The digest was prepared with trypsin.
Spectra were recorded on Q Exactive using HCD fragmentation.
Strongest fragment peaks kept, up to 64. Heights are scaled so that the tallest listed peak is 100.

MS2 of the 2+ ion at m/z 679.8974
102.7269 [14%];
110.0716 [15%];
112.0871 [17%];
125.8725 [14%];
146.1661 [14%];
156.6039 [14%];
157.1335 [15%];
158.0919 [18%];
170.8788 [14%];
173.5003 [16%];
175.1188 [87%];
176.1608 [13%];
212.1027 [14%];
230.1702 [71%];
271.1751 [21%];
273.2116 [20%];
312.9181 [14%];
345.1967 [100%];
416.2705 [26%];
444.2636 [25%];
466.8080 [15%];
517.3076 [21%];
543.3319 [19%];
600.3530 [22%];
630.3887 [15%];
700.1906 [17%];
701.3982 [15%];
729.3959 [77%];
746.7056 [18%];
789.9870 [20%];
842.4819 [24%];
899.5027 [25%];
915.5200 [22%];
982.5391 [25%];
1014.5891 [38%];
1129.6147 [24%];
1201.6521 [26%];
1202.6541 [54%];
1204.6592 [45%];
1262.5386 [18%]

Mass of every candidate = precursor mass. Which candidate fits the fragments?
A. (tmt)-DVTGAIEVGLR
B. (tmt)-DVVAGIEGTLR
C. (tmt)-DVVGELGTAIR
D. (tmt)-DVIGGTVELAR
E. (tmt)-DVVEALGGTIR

C - (tmt)-DVVGELGTAIR.

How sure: 0.99
Peak identities: R-NH3 immonium (112.0871), y1-NH3 (158.0919), y1 (175.1188), intact tag (230.1702), y2-NH3 (271.1751), b1 (345.1967), a2 (416.2705), b2 (444.2636), y5 (517.3076), b3 (543.3319), b4 (600.3530), y6 (630.3887), a5 (701.3982), b5 (729.3959), b6 (842.4819), b7 (899.5027), y9 (915.5200), b8-H2O (982.5391), y10 (1014.5891)